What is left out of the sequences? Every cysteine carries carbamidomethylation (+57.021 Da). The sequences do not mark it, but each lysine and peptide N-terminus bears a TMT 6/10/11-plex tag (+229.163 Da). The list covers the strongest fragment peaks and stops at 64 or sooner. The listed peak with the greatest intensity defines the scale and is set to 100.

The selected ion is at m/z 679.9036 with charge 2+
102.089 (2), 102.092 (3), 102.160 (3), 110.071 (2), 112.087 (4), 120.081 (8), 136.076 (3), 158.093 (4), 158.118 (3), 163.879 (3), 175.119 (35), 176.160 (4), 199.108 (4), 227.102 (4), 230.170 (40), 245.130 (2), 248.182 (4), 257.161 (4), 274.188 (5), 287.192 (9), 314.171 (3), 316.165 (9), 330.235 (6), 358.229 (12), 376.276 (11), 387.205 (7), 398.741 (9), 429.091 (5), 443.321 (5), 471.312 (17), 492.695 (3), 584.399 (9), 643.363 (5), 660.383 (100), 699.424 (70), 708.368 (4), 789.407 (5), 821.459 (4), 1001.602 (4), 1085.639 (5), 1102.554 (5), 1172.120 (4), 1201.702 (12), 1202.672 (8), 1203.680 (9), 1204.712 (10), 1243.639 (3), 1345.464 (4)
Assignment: GALLDPFAAVR
Assignment confidence: 0.99
Formula: C60[13C]4H104N15[15N]O16
Monoisotopic mass: 1357.7921 Da
Intensity explained: 70%
Bonds covered: 7 of 10
Protein: Dynein, axonemal, assembly factor 5 (Dnaaf5, A0ABK0LDA6)
Residues: 169-179
Taxon: Rattus norvegicus
Neutral mass: 1357.793 Da
Order not shown by the fragments: P6-A9
Matched peaks:
112.087	imm R-17
120.081	imm F
158.093	y1-17
175.119	y1
230.170	intact tag
245.130	internal PF
257.161	y2-17
274.188	y2
287.192	b1
316.165	internal PFA
330.235	a2
358.229	b2
387.205	internal PFAA
443.321	a3
471.312	b3
584.399	b4
660.383	y6
699.424	b5

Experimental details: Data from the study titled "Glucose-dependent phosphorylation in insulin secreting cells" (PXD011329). The sample was prepared from Rattus norvegicus. Experimental condition: strain: INS-1E; material: cell lysate; medium: Krebs-Ringer bicarbonate HEPES buffer; multiplexed conditions: high glucose 16.7 mM and low glucose 2.5 mM at 5, 30 and 60 min. Cleavage enzyme: trypsin. For these measurements the instrument was LTQ Orbitrap Elite.